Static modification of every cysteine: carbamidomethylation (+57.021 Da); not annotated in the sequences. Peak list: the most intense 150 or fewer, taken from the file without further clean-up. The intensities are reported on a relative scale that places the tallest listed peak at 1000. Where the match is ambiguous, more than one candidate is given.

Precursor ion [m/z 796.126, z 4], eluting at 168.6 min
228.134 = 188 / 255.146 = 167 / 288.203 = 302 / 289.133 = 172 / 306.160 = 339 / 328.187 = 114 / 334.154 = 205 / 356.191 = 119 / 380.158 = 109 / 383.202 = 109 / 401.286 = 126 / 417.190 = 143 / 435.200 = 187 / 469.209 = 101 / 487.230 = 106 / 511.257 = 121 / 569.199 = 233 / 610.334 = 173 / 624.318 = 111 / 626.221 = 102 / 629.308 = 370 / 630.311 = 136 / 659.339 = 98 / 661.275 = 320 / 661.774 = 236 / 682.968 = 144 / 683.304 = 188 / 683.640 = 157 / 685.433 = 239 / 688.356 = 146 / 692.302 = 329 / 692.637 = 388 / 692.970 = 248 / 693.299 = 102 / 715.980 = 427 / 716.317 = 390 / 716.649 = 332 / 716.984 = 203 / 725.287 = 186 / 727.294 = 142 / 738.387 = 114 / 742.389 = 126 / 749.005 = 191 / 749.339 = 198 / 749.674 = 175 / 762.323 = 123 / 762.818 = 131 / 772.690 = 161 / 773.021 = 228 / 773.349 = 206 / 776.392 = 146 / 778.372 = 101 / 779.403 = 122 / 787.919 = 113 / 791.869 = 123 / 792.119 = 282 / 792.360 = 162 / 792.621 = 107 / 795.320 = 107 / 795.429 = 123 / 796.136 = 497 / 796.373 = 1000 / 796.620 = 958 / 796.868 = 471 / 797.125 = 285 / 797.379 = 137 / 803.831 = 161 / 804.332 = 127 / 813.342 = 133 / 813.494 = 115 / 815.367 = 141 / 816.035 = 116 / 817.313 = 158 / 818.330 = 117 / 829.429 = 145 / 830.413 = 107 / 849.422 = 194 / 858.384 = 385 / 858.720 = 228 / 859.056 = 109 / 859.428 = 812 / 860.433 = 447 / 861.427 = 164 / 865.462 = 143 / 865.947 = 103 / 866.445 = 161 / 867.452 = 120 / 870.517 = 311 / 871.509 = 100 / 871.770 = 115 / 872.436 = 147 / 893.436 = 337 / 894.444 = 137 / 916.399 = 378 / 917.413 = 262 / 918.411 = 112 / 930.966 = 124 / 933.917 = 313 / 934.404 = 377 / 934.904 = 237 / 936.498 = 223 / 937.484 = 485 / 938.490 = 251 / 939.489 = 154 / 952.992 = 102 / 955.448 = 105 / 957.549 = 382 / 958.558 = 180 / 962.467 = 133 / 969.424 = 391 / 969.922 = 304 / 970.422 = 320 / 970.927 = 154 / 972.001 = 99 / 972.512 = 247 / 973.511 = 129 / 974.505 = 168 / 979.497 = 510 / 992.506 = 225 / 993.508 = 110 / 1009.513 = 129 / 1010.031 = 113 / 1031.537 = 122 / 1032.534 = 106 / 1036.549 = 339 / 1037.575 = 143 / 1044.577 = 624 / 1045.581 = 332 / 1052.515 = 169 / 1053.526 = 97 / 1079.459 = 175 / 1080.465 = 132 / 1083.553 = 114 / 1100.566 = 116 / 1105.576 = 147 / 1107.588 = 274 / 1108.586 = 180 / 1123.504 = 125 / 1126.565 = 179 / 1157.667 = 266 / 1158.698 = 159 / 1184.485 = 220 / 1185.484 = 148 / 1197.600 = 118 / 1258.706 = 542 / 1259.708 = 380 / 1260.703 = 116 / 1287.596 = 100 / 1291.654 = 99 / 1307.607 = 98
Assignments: 937.484 is y8, 715.980 is b19+++, 969.424 is b17++, 716.317 is b19+++ iso1, 692.637 is b18+++ iso1, 1036.549 is y9, 716.649 is b19+++ iso2, 692.302 is b18+++, 661.275 is b11++, 970.422 is b17++ iso2, 969.922 is b17++ iso1, 792.119 is prec-NH3++++ iso1, 1107.588 is y10, 938.490 is y8 iso1, 692.970 is b18+++ iso2, 661.774 is b11++ iso1, 569.199 is b4, 773.021 is b21+++ iso1, 1184.485 is b10, 773.349 is b21+++ iso2, 716.984 is b19+++ iso3, 749.339 is b20+++ iso1, 849.422 is y7-NH3, 749.005 is b20+++, 725.287 is b6, 1108.586 is y10 iso1, 749.674 is b20+++ iso2, 610.334 is y5, 255.146 is y2, 803.831 is b14-H2O++, 866.445 is y7, 772.690 is b21+++, 970.927 is b17++ iso3, 939.489 is y8 iso2, 1185.484 is b10 iso1, 865.462 is y16++, 815.367 is b22+++, 762.818 is b13++ iso1, 804.332 is b14-H2O++ iso1, 930.966 is y17++, 791.869 is prec-NH3++++, 762.323 is b13++, 779.403 is y14++, 511.257 is y4, 867.452 is y7 iso1, 356.191 is internal QQV, 871.770 is y24+++, 738.387 is y6, 383.202 is y3, 693.299 is b18+++ iso3, 626.221 is b5
Top hit: [Acetyl]-MEEHGVTQTEHMATIEAHAVAQQVQQVH, 0.99
Modifications: acetylation on the N-terminus
Calculated mass: 3180.4717 Da
Explained intensity: 34%
Bond coverage: 18 of 27
From protein: Nuclear respiratory factor 1 (NRF1, Q16656)
Residues: 1-28
Taxon: Homo sapiens
Order not fixed by the main ion series: M1-H4, T7-E10, I15-A17, V27-H28

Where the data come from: Sample origin: Homo sapiens. Recorded for this sample: strain: LoVo. These are HCD spectra.